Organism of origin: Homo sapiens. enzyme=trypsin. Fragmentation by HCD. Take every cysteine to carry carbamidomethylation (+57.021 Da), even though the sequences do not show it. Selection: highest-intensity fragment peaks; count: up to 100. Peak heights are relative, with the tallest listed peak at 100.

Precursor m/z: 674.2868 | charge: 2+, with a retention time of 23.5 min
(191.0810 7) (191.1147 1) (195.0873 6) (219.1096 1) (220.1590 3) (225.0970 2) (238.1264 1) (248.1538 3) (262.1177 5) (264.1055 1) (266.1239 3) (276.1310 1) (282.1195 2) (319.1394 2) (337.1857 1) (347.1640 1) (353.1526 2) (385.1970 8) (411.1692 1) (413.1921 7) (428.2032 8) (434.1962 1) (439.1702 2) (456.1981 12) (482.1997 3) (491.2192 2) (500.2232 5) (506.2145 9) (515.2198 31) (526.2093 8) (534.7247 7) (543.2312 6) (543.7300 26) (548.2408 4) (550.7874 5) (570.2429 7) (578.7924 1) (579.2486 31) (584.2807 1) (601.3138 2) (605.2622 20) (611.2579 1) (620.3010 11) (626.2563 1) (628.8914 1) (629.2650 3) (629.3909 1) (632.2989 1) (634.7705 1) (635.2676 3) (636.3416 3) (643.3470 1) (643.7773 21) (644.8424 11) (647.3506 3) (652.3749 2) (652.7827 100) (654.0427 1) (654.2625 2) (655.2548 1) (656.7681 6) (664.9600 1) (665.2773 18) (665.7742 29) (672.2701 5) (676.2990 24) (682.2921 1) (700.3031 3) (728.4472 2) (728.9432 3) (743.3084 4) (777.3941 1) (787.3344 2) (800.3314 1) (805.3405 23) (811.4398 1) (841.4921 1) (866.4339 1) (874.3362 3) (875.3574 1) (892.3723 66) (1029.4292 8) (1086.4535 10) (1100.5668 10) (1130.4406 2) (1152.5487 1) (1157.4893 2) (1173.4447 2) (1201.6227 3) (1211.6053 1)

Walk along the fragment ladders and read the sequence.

Given a precursor m/z of 674.2868 and a charge of 2+, the neutral mass equals 1346.559 Da.

Starting from water plus a proton (19.018), the y series reads from the C-terminus:
y 347.1640: +328.1462 = an unassigned stretch
y 434.1962: +87.0322 = S
y 491.2192: +57.0230 = G
y 548.2408: +57.0216 = G
y 605.2622: +57.0214 = G
y 676.2990: +71.0368 = A
y 805.3405: +129.0415 = E
y 892.3723: +87.0318 = S
y 1029.4292: +137.0569 = H
y 1086.4535: +57.0243 = G
y 1157.4893: +71.0358 = A
The last y ion falls 190.08 short of MH+, which corresponds to F with the terminal +43.01

b ladder as read from the N-terminus, with a proton (1.007) as the base:
b1 191.0810: +190.0737 = F with the terminal +43.01
b2 262.1177: +71.0367 = A
b3 319.1394: +57.0217 = G
b4 456.1981: +137.0587 = H
b5 543.2312: +87.0331 = S
b6 672.2701: +129.0389 = E
b7 743.3084: +71.0383 = A
b8 800.3314: +57.0230 = G
b 1173.4447: +373.1133 = an unassigned stretch
From the last b ion to the whole peptide (MH+ - H2O): 156.11 = R

b 1173.4447 plus y 347.1640 differs from the neutral mass plus two protons by 172.04 = a gap that may be D + G (this step gives no order)

Sequence with mass gaps: [Carbamyl]-FAGHSEAGGGS{172.04}R.

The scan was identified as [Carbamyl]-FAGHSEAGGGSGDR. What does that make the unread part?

Gap 172.04 -> GD (172.048)
Peptide mass: 1346.560 Da (calculated).

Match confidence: 0.99
Peaks accounted for:
b1: 191.08
int. GH: 195.09
int. HS: 225.10
b2: 262.12
int. AGH: 266.12
int. GHS: 282.12
b3: 319.14
y3: 347.16
int. AGHS: 353.15
a4: 428.20
y4: 434.20
b4: 456.20
y5: 491.22
y11-H2O(2+): 506.21
y11(2+): 515.22
y12-H2O(2+): 534.72
b5: 543.23
y12(2+): 543.73
y6: 548.24
y13-H2O(2+): 570.24
y13(2+): 579.25
y7: 605.26
b6-H2O: 654.26
p-H2O(2+): 665.28
p-NH3(2+): 665.77
b6: 672.27
y8: 676.30
b7: 743.31
y9-H2O: 787.33
b8: 800.33
y9: 805.34
y10: 892.37
y11: 1029.43
y12: 1086.45
y13: 1157.49
b13: 1173.44